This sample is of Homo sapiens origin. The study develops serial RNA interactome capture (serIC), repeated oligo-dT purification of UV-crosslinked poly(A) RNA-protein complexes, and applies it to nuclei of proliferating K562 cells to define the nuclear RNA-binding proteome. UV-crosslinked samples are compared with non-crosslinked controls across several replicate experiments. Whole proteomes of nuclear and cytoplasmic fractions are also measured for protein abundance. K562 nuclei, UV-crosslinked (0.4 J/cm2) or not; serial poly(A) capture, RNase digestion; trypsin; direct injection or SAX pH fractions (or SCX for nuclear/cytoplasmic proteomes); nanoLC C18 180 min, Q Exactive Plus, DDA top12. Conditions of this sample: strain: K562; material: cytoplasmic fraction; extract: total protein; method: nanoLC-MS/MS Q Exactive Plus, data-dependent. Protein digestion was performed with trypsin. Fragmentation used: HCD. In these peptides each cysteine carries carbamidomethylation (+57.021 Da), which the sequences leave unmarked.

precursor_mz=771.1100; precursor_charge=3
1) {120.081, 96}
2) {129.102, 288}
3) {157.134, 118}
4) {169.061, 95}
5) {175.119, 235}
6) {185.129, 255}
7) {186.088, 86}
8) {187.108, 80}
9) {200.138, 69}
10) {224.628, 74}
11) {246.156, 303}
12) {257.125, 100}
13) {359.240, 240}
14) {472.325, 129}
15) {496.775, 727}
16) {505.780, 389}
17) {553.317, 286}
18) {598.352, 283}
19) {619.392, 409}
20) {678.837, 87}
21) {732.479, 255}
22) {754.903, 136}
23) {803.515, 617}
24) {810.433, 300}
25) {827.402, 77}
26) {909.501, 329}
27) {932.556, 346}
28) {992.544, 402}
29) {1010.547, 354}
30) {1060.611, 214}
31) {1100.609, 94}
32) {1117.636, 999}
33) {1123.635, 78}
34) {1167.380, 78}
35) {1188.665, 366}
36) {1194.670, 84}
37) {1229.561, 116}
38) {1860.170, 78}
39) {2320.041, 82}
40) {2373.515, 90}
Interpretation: ALVKADPDVTLAGQEAIFILAR
Conf.: 99%
Not ruled out: n/a
PTMs: none; Formula: C105H175N27O31; Precursor mass error: +5.8 ppm; Precursor neutral mass: 2310.308 Da
Fragment matches: 1117.636 y10 | 496.775 b10-H2O^2+ | 803.515 y7 | 619.392 y5 | 992.544 b10-H2O | 505.780 b10^2+ | 1188.665 y11 | 1010.547 b10 | 932.556 y8 | 909.501 b9 | 246.156 y2 | 810.433 b8 | 553.317 b11-H2O^2+ | 598.352 b6 | 732.479 y6 | 185.129 b2 | 359.240 y3 | 175.119 y1 | 1060.611 y9 | 754.903 b15^2+ | 472.325 y4 | 157.134 a2 | 257.125 internal AGQ | 120.081 imm(F) | 1100.609 y10-NH3 | 186.088 internal GQ | 1194.670 b12 | 1123.635 b11 | 200.138 internal KA